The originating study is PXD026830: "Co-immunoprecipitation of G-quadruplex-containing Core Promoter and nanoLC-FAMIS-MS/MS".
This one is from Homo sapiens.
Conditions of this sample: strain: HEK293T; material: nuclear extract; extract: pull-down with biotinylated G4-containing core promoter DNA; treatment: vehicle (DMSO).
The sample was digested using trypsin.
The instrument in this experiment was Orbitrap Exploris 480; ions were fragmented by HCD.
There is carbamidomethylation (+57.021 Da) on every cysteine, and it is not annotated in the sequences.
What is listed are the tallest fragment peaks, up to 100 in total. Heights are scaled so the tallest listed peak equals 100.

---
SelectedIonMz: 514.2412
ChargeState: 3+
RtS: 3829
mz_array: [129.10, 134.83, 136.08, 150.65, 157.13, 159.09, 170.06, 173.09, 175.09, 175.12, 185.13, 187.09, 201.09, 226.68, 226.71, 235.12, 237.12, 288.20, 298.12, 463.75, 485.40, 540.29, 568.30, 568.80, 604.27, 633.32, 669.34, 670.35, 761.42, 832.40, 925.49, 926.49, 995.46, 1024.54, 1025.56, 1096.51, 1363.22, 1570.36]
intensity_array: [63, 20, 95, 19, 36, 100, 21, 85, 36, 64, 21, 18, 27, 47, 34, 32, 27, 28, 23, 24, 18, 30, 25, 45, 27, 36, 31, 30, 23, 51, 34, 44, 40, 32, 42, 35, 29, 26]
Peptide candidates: {"IAMETYYEEVHR": "99%"}
Modified residues: none | Calculated mass: 1539.7028 Da | Precursor mass error: -0.7 ppm | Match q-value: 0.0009 | From protein: IQ domain-containing protein E (IQCE, Q6IPM2) | Taxon: Homo sapiens | Neutral mass: 1539.702 Da | Order not shown by the fragments: I1-A2, M3-E4, E9-H11
Fragment matches: 136.08 is Imm-Y; 157.13 is a2; 175.12 is y1; 185.13 is b2; 540.29 is y4; 604.27 is y9-H2O^2; 669.34 is y5; 832.40 is y6; 995.46 is y7; 1096.51 is y8